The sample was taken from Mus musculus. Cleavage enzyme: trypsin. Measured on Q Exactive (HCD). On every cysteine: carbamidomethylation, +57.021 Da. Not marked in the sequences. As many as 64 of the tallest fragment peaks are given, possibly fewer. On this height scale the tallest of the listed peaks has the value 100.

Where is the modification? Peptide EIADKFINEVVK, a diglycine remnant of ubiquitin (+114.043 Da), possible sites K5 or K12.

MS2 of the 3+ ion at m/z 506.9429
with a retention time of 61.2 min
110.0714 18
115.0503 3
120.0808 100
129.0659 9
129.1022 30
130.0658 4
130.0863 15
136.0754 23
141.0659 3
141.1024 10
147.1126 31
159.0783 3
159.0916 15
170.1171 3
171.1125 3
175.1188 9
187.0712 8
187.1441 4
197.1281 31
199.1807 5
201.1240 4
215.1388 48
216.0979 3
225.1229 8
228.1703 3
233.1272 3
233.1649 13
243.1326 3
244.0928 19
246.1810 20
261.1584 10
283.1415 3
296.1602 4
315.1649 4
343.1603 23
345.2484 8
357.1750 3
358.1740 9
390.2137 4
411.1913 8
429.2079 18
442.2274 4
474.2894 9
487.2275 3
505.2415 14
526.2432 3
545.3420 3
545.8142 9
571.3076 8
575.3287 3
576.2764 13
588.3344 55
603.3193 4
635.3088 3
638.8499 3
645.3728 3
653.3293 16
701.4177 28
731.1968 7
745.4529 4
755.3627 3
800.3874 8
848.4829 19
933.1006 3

The answer is K5, corresponding to EIADK(gg)FINEVVK. The signal assigned to y_1 at 147.1126, y_2 at 246.1810 and y_6 at 701.4177 is compatible with K5 and not with K12.

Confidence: confident, 99%
Fragment ions: 120.0808 (immonium F); 129.1022 (y_1-H2O); 130.0863 (y_1-NH3); 147.1126 (y_1); 187.0712 (int. AD); 215.1388 (a_2); 216.0979 (int. NE-CO); 225.1229 (b_2-H2O); 228.1703 (y_2-H2O); 233.1649 (int. FI-CO); 243.1326 (b_2); 244.0928 (int. NE); 246.1810 (y_2); 261.1584 (int. FI); 296.1602 (b_3-H2O); 343.1603 (int. NEV); 345.2484 (y_3); 357.1750 (int. INE); 390.2137 (int. K(gg)F); 411.1913 (b_4-H2O); 429.2079 (int. ADK(gg)); 442.2274 (int. NEVV); 474.2894 (y_4); 505.2415 (int. DK(gg)F); 545.8142 (y_8²⁺); 571.3076 (y_5-NH3); 576.2764 (int. ADK(gg)F); 588.3344 (y_5); 603.3193 (y_9²⁺); 638.8499 (y_10²⁺); 653.3293 (b_5-H2O); 701.4177 (y_6); 800.3874 (b_6-H2O); 848.4829 (y_7)